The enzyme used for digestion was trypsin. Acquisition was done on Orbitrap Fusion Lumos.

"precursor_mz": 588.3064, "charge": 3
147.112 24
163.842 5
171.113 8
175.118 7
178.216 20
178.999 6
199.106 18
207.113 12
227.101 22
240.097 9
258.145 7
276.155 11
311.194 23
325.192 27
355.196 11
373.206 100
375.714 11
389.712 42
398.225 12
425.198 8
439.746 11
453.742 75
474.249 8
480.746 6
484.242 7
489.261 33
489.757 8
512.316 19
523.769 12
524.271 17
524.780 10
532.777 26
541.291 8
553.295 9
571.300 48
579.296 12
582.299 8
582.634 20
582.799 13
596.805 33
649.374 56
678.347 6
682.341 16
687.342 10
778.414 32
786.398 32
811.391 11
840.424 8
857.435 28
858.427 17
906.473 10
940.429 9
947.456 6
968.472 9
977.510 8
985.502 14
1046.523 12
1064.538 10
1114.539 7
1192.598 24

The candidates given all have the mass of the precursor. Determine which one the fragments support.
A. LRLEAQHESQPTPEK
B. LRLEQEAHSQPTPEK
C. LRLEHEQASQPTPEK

C: LRLEHEQASQPTPEK. The counts of b and y ions that match are 13 for A, 13 for B and 22 for C.

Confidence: 99%
Assignments:
147.11 y_1
171.11 internal PT-CO
199.11 internal PT
227.10 internal PE
258.15 y_2-H2O
276.16 y_2
325.19 b_5^2
355.20 y_3-H2O
373.21 y_3
389.71 b_6^2
425.20 internal PTPE
453.74 b_7^2
474.25 y_4
480.75 b_8-NH3^2
484.24 y_9-H2O^2
489.26 b_8^2
512.32 b_4
523.77 b_9-H2O^2
524.27 b_9-NH3^2
532.78 b_9^2
553.30 y_5-H2O
571.30 y_5
582.30 parent-H2O^3
582.63 parent-NH3^3
596.81 b_10^2
649.37 b_5
682.34 y_6-NH3
687.34 b_12-NH3^2
778.41 b_6
786.40 y_7
857.44 y_8
906.47 b_7
968.47 y_9-NH3
977.51 b_8
985.50 y_9
1046.52 b_9-H2O
1064.54 b_9
1114.54 y_10
1192.60 b_10